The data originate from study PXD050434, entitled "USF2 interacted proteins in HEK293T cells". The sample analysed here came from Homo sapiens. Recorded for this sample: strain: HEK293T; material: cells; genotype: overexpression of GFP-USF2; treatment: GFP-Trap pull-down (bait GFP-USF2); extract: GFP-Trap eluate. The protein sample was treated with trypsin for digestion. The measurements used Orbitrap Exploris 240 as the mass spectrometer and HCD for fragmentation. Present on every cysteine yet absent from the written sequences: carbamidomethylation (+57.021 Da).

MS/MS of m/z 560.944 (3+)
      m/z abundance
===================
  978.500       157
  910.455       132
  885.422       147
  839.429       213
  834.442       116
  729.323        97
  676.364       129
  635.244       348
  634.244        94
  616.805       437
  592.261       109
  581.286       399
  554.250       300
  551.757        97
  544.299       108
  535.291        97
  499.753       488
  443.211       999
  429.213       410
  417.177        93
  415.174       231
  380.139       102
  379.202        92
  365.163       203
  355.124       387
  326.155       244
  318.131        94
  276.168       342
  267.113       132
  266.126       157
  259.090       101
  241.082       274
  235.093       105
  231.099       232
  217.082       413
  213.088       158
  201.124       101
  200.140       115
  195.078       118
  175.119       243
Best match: RHEMPPHIYAITDT
Probability: 0.99
Elemental formula: C74H113N21O22S
Monoisotopic mass: 1679.8090 Da
Matched intensity: 41%
Bonds covered: 7 of 13
Organism: Homo sapiens
Observed mass: 1679.810 Da
Specificity: one end was not made by the enzyme
Order not fixed by the main ion series: R1-M4, P6-H7, I11-T12, D13-T14
Peak annotations: 217.082 y2-H2O; 235.093 y2; 318.131 y3-H2O; 326.155 b5 2+; 443.211 b7 2+; 499.753 b8 2+; 554.250 b4; 581.286 b9 2+; 616.805 b10 2+; 885.422 b7